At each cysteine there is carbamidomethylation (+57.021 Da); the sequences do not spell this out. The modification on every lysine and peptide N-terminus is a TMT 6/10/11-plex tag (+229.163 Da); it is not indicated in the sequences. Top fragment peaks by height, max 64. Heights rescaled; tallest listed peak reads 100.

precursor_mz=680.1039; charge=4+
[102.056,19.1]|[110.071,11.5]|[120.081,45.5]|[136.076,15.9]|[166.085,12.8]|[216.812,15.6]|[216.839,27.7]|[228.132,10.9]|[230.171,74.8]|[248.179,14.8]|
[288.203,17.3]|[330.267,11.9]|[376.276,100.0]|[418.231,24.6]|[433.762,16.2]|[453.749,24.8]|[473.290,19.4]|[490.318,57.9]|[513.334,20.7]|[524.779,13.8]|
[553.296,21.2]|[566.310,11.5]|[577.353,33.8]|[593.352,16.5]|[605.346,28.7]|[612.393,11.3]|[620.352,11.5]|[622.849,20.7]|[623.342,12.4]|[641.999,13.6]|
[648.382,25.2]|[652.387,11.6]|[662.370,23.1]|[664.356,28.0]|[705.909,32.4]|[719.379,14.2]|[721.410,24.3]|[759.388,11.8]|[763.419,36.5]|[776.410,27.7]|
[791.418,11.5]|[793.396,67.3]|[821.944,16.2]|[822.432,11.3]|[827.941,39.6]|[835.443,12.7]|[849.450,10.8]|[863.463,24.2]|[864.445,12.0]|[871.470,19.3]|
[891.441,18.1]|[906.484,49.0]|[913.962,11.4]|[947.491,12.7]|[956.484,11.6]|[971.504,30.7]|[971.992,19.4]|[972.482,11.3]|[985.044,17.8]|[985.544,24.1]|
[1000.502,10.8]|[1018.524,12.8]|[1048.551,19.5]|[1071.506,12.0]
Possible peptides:
* FGTEELFKDEATDGGGDNK: 99%
Modifications: only the fixed ones
Error: +2.4 ppm
Explained intensity: 52%
Protein: Chromodomain-helicase-DNA-binding protein 4 (Chd4, E9PU01)
Order taken from the database: F1-E4, F7-K8
Fragment assignments: 102.056 is Imm-E; 120.081 is Imm-F; 230.171 is tag ion; 376.276 is y1; 473.290 is y2-NH3; 490.318 is y2; 605.346 is y3; 662.370 is y4; 664.356 is b4; 705.909 is b8 2+; 719.379 is y5; 759.388 is y6-NH3; 763.419 is b9 2+; 776.410 is y6; 793.396 is b5; 827.941 is b10 2+; 863.463 is b11 2+; 891.441 is y7; 906.484 is b6; 971.504 is b13 2+; 1018.524 is y15-H2O 2+

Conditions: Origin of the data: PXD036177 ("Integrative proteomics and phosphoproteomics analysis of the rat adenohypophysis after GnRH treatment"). Sample organism: Rattus norvegicus. The sample was digested using trypsin. MS2 spectra: HCD, acquired on Q Exactive HF.